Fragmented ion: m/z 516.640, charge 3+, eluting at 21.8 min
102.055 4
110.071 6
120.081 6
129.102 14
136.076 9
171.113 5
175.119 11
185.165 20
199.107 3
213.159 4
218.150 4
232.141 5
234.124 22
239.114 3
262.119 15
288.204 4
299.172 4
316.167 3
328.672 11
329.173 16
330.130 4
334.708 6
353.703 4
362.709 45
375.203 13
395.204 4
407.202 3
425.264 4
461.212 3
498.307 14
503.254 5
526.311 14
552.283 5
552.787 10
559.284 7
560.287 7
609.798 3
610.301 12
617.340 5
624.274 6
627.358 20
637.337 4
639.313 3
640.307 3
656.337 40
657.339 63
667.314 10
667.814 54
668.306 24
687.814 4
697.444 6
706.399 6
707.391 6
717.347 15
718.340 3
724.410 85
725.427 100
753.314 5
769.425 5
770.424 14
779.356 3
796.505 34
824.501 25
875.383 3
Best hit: RVLELGGVPTTHIR [0.99]
Formula: C68H118N22O19; Calculated monoisotopic mass: 1546.8944 Da; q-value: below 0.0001; Protein: Cysteine--tRNA ligase (cysS, B2UQX2); Protein positions: 52-65; Neutral mass: 1546.898 Da; Order not fixed by the main ion series: R1-E4, L5-G6
Explained peaks: 102.055 [immonium E] | 110.071 [immonium H] | 120.081 [b2-17^2] | 171.113 [internal LG] | 175.119 [y1] | 185.165 [internal VL-28] | 199.107 [internal PT] | 213.159 [internal VL] | 239.114 [internal TH] | 288.204 [y2] | 334.708 [b6^2] | 353.703 [y6-18^2] | 362.709 [y6^2] | 425.264 [y3] | 498.307 [b4] | 526.311 [y4] | 627.358 [y5] | 706.399 [y6-18] | 707.391 [y6-17] | 724.410 [y6] | 725.427 [b7] | 796.505 [a8] | 824.501 [b8]
Probable co-eluting peptide: NFLPPESAR (2+, m/z 515.77): 262.119 [b2] | 375.203 [b3] | 559.284 [y5] | 656.337 [y6] | 769.425 [y7]

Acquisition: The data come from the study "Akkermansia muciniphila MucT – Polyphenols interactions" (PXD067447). Sample origin: Akkermansia muciniphila ATCC BAA-835. Recorded for this sample: strain: MucT (ATCC BAA-835); material: cells; medium: basal medium; treatment: vehicle control; time: 21 h. The digesting enzyme was trypsin. Acquisition details: instrument Orbitrap Exploris 480, fragmentation HCD.